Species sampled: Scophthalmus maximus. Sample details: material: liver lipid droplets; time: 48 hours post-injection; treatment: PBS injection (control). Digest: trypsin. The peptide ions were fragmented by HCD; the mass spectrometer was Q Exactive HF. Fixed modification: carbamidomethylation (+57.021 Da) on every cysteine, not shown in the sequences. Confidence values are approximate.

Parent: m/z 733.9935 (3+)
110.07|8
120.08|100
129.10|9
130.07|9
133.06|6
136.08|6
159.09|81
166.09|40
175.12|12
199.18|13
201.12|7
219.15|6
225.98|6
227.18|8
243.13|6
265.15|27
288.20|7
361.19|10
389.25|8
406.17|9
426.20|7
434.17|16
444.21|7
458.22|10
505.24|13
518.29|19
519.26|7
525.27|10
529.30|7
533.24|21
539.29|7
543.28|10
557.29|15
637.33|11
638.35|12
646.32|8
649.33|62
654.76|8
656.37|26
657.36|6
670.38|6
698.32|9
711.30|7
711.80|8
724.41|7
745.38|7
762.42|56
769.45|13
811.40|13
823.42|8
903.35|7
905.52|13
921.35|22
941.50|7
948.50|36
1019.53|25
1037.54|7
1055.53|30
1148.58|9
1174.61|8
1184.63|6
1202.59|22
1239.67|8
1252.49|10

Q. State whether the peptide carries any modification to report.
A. No reportable modification.

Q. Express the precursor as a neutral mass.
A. 2198.959 Da [(m/z − 1.00728) × 3].

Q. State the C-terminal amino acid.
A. Arginine (R).

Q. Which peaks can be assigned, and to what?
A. y1 +R (175.12); y2 +L (288.20); y3 +T (389.25); y4 +E (518.29); y5 +M (649.33); y6 +I (762.42); y7 +W (948.50); y8 +A (1019.53); y9 +E (1148.58); b4 (505.24); b8 (921.35); b11 +MEA (1252.49); y6-NH3 (745.38); b8-H2O (903.35); imm F (120.08); imm W (159.09)

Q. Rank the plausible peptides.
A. QFQTDADDMEAWIMETLR
Estimated confidence: 99%
Not ruled out: none

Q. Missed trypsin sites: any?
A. The peptide contains none.

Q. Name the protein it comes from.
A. Spectrin beta chain (F2P81_008765, A0A6A4T577), residues 809 to 826; it is shared, with other genes numbering 2.

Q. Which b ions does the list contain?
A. b4, b8 and b11.

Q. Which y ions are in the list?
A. y1, y2, y3, y4, y5, y6, y7, y8 and y9.